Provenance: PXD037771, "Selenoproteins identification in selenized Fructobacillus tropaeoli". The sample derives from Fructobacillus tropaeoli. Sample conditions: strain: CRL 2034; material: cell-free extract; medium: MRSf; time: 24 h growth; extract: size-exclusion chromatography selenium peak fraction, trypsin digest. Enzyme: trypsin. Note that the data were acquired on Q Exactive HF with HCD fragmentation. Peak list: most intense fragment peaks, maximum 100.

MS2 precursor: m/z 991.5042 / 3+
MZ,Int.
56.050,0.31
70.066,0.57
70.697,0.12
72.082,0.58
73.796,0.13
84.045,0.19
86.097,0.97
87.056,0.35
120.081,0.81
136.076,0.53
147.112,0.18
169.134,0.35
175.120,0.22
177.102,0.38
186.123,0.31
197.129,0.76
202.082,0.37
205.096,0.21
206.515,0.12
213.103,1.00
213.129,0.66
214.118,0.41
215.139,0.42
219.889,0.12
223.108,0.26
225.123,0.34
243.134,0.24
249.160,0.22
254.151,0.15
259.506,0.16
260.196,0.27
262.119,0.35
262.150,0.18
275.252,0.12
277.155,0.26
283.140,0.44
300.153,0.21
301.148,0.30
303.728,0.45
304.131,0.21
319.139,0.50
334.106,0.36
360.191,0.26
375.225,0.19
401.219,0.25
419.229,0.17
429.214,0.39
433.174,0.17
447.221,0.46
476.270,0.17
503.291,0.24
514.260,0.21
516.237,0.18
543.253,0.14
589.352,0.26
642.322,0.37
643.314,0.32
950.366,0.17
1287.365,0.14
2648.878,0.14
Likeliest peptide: ELGFNVSNVPVYSPNAIAEHSMIQLSR, uncertain
Interpreted peaks:
P immonium 70.066
V immonium 72.082
E-H2O immonium 84.045
L/I immonium 86.097
N immonium 87.056
F immonium 120.081
Y immonium 136.076
y1+ 175.120
a2+ 215.139
b2-H2O+ 225.123
b2+ 243.134
y2+ 262.150
internal PNA 283.140
b3+ 300.153
internal NVS 301.148
internal GFN 319.139
internal PVY 360.191
a4+ 419.229
b4-H2O+ 429.214
b4+ 447.221
y4+ 503.291
b5-H2O+ 543.253
b6-H2O+ 642.322
b6-NH3+ 643.314